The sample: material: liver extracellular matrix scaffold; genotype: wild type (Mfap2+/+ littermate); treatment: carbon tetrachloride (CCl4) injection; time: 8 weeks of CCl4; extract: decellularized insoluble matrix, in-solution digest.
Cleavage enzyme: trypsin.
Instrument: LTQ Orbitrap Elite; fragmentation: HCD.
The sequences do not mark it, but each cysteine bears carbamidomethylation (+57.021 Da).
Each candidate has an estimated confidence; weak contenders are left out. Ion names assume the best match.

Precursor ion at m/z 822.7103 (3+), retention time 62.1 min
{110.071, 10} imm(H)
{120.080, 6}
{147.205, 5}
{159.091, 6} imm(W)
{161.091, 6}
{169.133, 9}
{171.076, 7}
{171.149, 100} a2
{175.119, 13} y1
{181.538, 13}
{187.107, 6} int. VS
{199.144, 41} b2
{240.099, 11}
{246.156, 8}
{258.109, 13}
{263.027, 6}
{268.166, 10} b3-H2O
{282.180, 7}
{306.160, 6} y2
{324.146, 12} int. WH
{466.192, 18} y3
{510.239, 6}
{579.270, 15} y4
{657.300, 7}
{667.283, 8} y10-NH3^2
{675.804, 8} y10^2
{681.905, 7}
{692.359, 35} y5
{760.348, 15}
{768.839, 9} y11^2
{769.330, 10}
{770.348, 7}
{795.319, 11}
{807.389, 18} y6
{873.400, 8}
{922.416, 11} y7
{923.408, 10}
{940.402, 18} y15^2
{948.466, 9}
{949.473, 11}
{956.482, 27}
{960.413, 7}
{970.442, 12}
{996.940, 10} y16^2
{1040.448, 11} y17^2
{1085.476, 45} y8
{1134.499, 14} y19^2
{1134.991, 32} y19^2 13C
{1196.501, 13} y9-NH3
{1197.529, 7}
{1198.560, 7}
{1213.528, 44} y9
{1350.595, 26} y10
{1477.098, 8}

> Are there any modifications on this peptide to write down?
The answer is no.

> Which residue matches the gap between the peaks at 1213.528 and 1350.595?
Measured gap 137.067 versus residue mass 137.059: a match to histidine (H).

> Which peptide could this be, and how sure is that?
VVSTSLGNGDWHQYDDIICMR, 0.99